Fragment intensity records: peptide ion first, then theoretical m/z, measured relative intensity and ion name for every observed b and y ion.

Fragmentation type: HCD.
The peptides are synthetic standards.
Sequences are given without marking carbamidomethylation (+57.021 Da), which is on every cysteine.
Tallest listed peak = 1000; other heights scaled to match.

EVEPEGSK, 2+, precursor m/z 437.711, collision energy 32
{147.113, 160} (y1+)
{229.118, 60} (b2+)
{234.145, 50} (y2+)
{259.134, 210} (y5++)
{291.166, 400} (y3+)
{420.209, 190} (y4+)
{517.262, 1000} (y5+)
{646.304, 230} (y6+)
{745.373, 50} (y7+)

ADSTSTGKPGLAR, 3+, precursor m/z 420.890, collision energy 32
{175.119, 100} (y1+)
{187.071, 180} (b2+)
{246.156, 30} (y2+)
{257.161, 140} (y5++)
{274.103, 10} (b3+)
{321.208, 10} (y6++)
{349.719, 40} (y7++)
{359.240, 20} (y3+)
{400.243, 90} (y8++)
{416.262, 90} (y4+)
{443.759, 160} (y9++)
{494.283, 70} (y10++)
{513.314, 1000} (y5+)
{537.799, 90} (y11++)
{595.312, 20} (y12++)
{641.409, 50} (y6+)
{698.431, 230} (y7+)
{799.478, 120} (y8+)
{886.510, 130} (y9+)

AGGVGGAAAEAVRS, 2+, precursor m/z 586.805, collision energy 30
{129.066, 20} (b2+)
{186.087, 160} (b3+)
{285.156, 110} (b4+)
{342.177, 60} (b5+)
{361.219, 30} (y3+)
{399.199, 40} (b6+)
{432.257, 120} (y4+)
{444.730, 20} (y10++)
{470.236, 60} (b7+)
{494.265, 40} (y11++)
{541.273, 30} (b8+)
{561.299, 130} (y5+)
{612.310, 10} (b9+)
{632.336, 280} (y6+)
{703.373, 390} (y7+)
{774.410, 150} (y8+)
{831.432, 300} (y9+)
{888.453, 1000} (y10+)
{987.522, 10} (y11+)
{1044.543, 10} (y12+)

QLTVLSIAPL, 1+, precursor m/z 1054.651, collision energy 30
{229.155, 636} (y2+)
{242.150, 1000} (b2+)
{300.192, 258} (y3+)
{343.198, 742} (b3+)
{442.266, 636} (b4+)
{555.350, 348} (b5+)
{642.382, 333} (b6+)
{826.503, 303} (b8+)

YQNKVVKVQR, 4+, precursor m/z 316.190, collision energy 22
{175.119, 125} (y1+)
{201.627, 125} (y3++)
{265.674, 312} (y4++)
{286.196, 62} (y7+++)
{292.129, 188} (b2+)
{303.178, 500} (y2+)
{315.208, 1000} (y5++)
{324.210, 688} (y8+++)
{364.742, 562} (y6++)
{366.896, 938} (y9+++)
{402.246, 875} (y3+)
{428.790, 188} (y7++)
{485.811, 62} (y8++)
{530.341, 500} (y4+)
{534.267, 62} (b4+)
{629.409, 125} (y5+)

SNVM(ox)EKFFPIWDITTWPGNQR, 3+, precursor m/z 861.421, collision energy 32
{175.119, 80} (y1+)
{202.082, 120} (b2+)
{286.151, 50} (y5++)
{301.151, 60} (b3+)
{303.178, 20} (y2+)
{379.191, 30} (y6++)
{417.220, 30} (y3+)
{448.186, 50} (b4+)
{474.242, 50} (y4+)
{548.760, 60} (b9++)
{571.295, 1000} (y5+)
{577.229, 40} (b5+)
{605.302, 30} (b10++)
{698.342, 20} (b11++)
{755.855, 80} (b12++)
{757.374, 310} (y6+)
{812.397, 20} (b13++)
{852.392, 90} (b7+)
{858.422, 290} (y7+)
{959.469, 370} (y8+)
{999.460, 210} (b8+)
{1072.553, 80} (y9+)
{1096.513, 30} (b9+)
{1140.543, 20} (b19++)
{1187.580, 90} (y10+)
{1209.597, 110} (b10+)
{1373.660, 50} (y11+)
{1395.677, 20} (b11+)
{1510.703, 40} (b12+)

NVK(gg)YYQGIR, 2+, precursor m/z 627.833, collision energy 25
{175.119, 140} (y1+)
{214.119, 260} (b2+)
{345.224, 180} (y3+)
{456.257, 490} (b3+)
{473.283, 130} (y4+)
{521.277, 920} (y7++)
{570.812, 740} (y8++)
{619.320, 530} (b4+)
{636.346, 420} (y5+)
{782.383, 80} (b5+)
{799.410, 1000} (y6+)
{910.442, 60} (b6+)
{1041.548, 830} (y7+)
{1080.547, 60} (b8+)

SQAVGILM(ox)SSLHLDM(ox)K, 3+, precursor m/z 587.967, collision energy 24
{216.098, 480} (b2+)
{287.135, 280} (b3+)
{294.148, 70} (y2+)
{386.203, 90} (b4+)
{409.175, 10} (y3+)
{522.259, 20} (y4+)
{547.254, 40} (y9++)
{556.309, 10} (b6+)
{603.797, 150} (y10++)
{659.318, 40} (y5+)
{660.339, 60} (y11++)
{688.849, 790} (y12++)
{738.383, 450} (y13++)
{773.902, 1000} (y14++)
{946.466, 20} (y8+)
{1093.502, 10} (y9+)
{1206.586, 30} (y10+)

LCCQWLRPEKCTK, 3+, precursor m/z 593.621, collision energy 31
{147.113, 100} (y1+)
{248.160, 40} (y2+)
{274.122, 200} (b2+)
{408.191, 50} (y3+)
{459.745, 70} (y7++)
{509.241, 30} (b7++)
{516.287, 60} (y8++)
{536.286, 40} (y4+)
{609.327, 130} (y9++)
{673.356, 160} (y10++)
{753.371, 1000} (y11++)
{762.381, 90} (y6+)
{833.387, 630} (y12++)
{918.483, 30} (y7+)
{1031.567, 20} (y8+)
{1217.646, 30} (y9+)